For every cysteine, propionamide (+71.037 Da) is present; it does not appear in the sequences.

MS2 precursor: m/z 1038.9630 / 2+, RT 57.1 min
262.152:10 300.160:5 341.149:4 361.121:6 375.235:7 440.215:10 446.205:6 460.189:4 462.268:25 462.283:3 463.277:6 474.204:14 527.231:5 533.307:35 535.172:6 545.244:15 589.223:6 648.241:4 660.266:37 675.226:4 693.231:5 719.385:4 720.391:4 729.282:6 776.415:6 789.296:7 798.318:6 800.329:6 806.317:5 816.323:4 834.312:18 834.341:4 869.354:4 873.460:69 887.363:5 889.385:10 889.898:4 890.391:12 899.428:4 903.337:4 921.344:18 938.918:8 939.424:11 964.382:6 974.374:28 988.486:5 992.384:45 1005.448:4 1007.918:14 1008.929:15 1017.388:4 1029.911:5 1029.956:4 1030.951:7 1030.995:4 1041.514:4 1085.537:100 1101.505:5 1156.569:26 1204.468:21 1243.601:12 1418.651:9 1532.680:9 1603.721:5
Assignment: AEVCADCSAPDPGWASISR
Reliability: 0.99
Alternatives: -
Modified residues: only the fixed ones; Formula: C86H133N25O31S2; Precursor mass error: +3.5 ppm; Bond coverage: 16 of 18; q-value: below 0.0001; Protein match: ARF GTPase-activating protein GIT1 (GIT1, Q9Y2X7); Species: Homo sapiens; Measured neutral mass: 2075.911 Da
Peak annotations:
mz,ion
262.152,y(2)
300.160,b(3)
361.121,CAD internal
375.235,y(3)
446.205,a(4)
460.189,VCAD internal
462.268,y(4)
474.204,b(4)
527.231,b(5)-H2O
533.307,y(5)
545.244,b(5)
660.266,b(6)
719.385,y(6)
776.415,y(7)
806.317,a(7)
834.312,b(7)
873.460,y(8)
889.385,y(16)++
903.337,b(8)-H2O
921.344,b(8)
938.918,y(17)++
939.424,y(17)++ isotope
964.382,a(9)
974.374,b(9)-H2O
988.486,y(9)
992.384,b(9)
1029.956,precursor-H2O++
1085.537,y(10)
1156.569,y(11)
1204.468,b(11)
1243.601,y(12)
1532.680,y(14)
1603.721,y(15)

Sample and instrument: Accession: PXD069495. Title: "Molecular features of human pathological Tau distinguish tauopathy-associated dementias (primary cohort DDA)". Sample organism: Homo sapiens. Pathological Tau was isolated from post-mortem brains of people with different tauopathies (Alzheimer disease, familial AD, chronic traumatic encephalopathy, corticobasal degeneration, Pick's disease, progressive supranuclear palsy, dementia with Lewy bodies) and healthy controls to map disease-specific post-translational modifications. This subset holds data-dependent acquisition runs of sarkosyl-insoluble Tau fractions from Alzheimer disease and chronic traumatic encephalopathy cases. Recorded for this sample: material: cerebral cortex; clinical group: chronic traumatic encephalopathy; extract: sarkosyl-insoluble fraction. Peptides were produced with trypsin as the protease. Acquired on timsTOF Pro.